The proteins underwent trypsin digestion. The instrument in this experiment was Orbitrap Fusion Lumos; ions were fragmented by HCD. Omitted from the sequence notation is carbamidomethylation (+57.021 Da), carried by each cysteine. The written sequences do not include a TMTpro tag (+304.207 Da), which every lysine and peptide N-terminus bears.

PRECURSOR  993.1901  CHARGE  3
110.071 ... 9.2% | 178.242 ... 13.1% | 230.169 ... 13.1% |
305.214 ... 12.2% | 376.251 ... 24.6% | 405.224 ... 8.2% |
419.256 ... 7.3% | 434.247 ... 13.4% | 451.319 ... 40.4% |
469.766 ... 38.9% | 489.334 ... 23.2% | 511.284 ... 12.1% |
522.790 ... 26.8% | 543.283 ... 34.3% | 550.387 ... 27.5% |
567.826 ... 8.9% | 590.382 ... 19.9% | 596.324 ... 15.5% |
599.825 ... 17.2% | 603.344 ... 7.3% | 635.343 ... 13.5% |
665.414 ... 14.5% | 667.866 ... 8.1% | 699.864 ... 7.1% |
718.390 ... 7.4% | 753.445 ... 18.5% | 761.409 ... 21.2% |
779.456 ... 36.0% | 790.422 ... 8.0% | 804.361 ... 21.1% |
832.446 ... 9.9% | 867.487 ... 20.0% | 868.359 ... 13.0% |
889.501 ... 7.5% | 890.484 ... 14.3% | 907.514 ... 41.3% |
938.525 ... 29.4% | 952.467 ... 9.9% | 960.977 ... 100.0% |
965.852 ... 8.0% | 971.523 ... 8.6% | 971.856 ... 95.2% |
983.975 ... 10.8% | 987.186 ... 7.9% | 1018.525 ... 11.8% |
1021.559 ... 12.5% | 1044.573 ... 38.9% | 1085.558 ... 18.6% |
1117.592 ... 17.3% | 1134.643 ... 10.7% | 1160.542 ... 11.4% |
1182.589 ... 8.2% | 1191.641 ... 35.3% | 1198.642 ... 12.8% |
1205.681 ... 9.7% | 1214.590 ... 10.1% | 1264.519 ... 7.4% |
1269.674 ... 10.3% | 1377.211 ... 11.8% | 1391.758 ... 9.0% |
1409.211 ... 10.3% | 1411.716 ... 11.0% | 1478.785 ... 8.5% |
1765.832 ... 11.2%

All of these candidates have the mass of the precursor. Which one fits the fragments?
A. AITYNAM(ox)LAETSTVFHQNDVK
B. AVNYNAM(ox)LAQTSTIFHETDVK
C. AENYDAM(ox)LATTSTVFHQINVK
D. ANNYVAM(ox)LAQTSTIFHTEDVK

AITYNAM(ox)LAETSTVFHQNDVK, candidate A.

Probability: 0.99
Identified fragments: 971.856 = parent-CH4SO³⁺ | 907.514 = y5 | 451.319 = y1 | 1044.573 = y6 | 779.456 = y4 | 1191.641 = y7 | 938.525 = b6 | 550.387 = y2 | 522.790 = y6²⁺ | 376.251 = b1 | 489.334 = b2 | 867.487 = b5 | 590.382 = b3 | 1085.558 = b7 | 753.445 = b4 | 596.324 = y7²⁺ | 665.414 = y3 | 890.484 = y5-NH3 | 1198.642 = b8 | 1021.559 = b7-CH4SO | 305.214 = whole tag | 1134.643 = b8-CH4SO | 1269.674 = b9 | 1214.590 = b19²⁺ | 1205.681 = b9-CH4SO | 110.071 = imm. H | 1391.758 = y9 | 1478.785 = y10 | 790.422 = y11²⁺ | 987.186 = parent-H2O³⁺ | 889.501 = y5-H2O